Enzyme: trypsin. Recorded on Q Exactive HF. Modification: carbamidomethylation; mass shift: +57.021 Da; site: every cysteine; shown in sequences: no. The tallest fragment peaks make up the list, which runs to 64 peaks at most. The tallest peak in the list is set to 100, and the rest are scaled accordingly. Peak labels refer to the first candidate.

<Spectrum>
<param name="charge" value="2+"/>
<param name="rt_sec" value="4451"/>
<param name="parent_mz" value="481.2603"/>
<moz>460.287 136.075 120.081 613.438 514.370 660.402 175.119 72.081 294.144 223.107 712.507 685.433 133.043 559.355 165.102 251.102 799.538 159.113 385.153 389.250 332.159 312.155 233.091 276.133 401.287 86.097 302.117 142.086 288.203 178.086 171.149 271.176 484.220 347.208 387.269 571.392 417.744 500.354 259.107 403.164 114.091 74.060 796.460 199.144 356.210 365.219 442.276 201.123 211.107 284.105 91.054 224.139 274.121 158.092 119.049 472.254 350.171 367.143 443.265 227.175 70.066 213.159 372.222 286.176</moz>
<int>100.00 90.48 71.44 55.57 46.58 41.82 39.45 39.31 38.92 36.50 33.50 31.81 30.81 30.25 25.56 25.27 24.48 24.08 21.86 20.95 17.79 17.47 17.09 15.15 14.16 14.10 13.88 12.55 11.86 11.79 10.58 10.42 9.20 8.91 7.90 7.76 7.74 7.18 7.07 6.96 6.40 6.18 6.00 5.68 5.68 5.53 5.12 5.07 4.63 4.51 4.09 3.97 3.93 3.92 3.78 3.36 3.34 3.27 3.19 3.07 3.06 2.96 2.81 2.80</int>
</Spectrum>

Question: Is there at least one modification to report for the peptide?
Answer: Yes, specifically oxidation on M1.

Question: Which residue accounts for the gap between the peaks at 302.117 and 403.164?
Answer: A difference of 101.047 is observed; it matches threonine (T), residue mass 101.048.

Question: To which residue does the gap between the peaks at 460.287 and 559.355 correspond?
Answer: Spacing 99.068 -> valine (V), residue mass 99.068.

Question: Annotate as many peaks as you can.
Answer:
  175.119 y1 +R
  288.203 y2 +L
  389.250 y3 +T
  460.287 y4 +A
  559.355 y5 +V
  660.402 y6 +T
  302.117 b3 +M[+15.9949]PG
  403.164 b4 +T
  158.092 y1-NH3
  271.176 y2-NH3
  372.222 y3-NH3
  442.276 y4-H2O
  443.265 y4-NH3
  796.460 y8-H2O
  284.105 b3-H2O
  385.153 b4-H2O
  484.220 b5-H2O
  274.121 a3
  472.254 precursor-H2O++
  286.176 int ATL
  70.066 imm P
  72.081 imm V
  74.060 imm T
  86.097 imm L/I

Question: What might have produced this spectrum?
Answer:
1) M[+15.9949]PGTVATLR (99%)
Probably co-isolated: FQNALLVR, 2+, precursor 480.78. Ions: b2 276.133, y3 387.269, y4 500.354, y5 571.392, y6 685.433